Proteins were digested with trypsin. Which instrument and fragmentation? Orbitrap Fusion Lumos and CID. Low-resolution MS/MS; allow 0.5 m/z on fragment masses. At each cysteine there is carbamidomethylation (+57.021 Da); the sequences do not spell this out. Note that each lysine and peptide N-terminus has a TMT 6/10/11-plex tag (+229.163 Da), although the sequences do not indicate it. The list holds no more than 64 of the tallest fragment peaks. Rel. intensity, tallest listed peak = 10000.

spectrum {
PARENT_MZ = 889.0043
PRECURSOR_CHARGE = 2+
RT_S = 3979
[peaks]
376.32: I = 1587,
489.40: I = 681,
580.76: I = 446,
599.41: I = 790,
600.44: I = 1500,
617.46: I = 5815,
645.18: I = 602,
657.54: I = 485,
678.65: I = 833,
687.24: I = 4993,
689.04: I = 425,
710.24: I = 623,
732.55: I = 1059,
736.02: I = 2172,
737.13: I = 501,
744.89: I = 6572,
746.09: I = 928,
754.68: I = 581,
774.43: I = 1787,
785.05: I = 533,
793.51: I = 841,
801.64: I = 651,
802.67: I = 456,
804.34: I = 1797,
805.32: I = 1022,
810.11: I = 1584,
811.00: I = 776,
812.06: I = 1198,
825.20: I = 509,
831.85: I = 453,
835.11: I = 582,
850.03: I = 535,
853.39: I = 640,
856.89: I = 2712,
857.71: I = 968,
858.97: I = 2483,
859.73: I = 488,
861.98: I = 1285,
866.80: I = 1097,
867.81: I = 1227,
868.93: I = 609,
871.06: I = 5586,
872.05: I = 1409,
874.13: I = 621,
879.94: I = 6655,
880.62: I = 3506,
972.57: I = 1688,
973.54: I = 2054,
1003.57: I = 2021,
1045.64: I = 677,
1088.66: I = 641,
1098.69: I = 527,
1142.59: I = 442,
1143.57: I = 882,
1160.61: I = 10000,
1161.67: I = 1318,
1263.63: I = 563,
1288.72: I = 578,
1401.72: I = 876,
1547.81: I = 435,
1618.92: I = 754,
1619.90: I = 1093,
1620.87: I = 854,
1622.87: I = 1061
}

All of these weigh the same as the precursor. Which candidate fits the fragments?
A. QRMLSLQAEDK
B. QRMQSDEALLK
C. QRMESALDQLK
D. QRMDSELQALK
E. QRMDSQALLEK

C

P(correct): 0.99
Matched peaks: b8+ 1160.61 | prec-H2O++ 879.94 | y3+ 617.46 | y7+ 1003.57 | b4+ 774.43 | y1+ 376.32 | y3-NH3+ 600.44 | b8+ M+1 1161.67 | y4+ 732.55 | b8-NH3+ 1143.57 | b10+ 1401.72 | y3-H2O+ 599.41 | y2+ 489.40 | b7+ 1045.64 | b9+ 1288.72 | y9+ 1263.63 | b8-H2O+ 1142.59